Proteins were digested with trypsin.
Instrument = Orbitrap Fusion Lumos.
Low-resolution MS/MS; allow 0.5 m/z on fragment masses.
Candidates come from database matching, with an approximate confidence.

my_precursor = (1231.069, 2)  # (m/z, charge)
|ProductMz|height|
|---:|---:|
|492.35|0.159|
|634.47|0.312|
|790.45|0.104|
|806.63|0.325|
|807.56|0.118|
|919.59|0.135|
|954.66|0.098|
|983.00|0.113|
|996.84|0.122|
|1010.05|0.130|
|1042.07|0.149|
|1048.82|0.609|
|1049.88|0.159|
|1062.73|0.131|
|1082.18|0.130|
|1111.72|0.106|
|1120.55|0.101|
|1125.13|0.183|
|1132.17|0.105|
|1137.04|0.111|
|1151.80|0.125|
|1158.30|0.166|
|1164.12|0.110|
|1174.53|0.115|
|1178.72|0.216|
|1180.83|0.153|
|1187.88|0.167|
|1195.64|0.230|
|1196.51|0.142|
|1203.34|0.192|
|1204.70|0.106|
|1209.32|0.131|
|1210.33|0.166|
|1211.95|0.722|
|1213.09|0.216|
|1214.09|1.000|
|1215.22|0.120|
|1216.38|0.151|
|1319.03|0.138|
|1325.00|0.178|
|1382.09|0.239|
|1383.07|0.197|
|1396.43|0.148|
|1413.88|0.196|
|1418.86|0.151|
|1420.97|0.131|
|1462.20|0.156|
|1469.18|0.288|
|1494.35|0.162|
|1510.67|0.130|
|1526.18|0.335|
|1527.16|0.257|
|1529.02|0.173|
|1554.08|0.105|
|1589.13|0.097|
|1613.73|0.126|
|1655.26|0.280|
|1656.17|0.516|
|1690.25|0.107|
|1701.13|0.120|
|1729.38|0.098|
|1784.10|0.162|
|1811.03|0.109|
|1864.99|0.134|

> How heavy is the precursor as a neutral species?
2460.123 Da, obtained as 2 × (m/z − 1.00728).

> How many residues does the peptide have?
Length: 23 residues.

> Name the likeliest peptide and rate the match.
QDISSFEEGSGIYNQGDAAGFIR (confidence 99%)

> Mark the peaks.
492.35 y4, 634.47 y6, 790.45 b7-NH3, 806.63 y8, 919.59 b8-NH3, 1048.82 y10, 1049.88 y10 isotope, 1062.73 b10-H2O, 1211.95 y11, 1213.09 y11 isotope, 1325.00 y12, 1382.09 y13, 1383.07 y13 isotope, 1413.88 b13, 1469.18 y14, 1526.18 y15, 1527.16 y15 isotope, 1655.26 y16, 1656.17 b15, 1784.10 y17, 1811.03 b17-NH3

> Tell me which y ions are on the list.
y4, y6, y8, y10, y11, y12, y13, y14, y15, y16 and y17.

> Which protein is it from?
argininosuccinate synthase (SELMODRAFT_405683, D8QZD4), residues 532 to 554 (not unique: other genes encoding it, 2).

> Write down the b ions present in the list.
b13 and b15.